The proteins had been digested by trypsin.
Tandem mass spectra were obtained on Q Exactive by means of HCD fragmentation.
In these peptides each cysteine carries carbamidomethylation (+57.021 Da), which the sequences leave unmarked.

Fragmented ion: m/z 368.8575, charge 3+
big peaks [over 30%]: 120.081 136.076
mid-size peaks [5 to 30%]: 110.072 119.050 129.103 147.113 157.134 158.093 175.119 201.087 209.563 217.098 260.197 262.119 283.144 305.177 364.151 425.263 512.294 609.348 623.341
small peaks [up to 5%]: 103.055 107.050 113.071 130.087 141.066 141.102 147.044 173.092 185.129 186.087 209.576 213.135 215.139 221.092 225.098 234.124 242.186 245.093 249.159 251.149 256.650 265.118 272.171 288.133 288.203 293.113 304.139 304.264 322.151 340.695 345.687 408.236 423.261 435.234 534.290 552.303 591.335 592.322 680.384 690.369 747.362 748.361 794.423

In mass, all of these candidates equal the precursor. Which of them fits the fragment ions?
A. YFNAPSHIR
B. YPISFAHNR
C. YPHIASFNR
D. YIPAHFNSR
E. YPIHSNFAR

A (YFNAPSHIR).

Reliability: high
Fragment assignments: 175.119 y1; 288.203 y2; 425.263 y3; 213.135 y3(2+); 512.294 y4; 256.650 y4(2+); 609.348 y5; 305.177 y5(2+); 680.384 y6; 340.695 y6(2+); 794.423 y7; 158.093 y1-NH3; 408.236 y3-NH3; 591.335 y5-H2O; 592.322 y5-NH3; 283.144 a2; 186.087 int NA; 225.098 int SH; 234.124 int FN-CO; 251.149 int HI; 262.119 int FN; 304.139 int PSH-H2O; 322.151 int PSH; 435.234 int PSHI; 110.072 immonium H; 120.081 immonium F; 136.076 immonium Y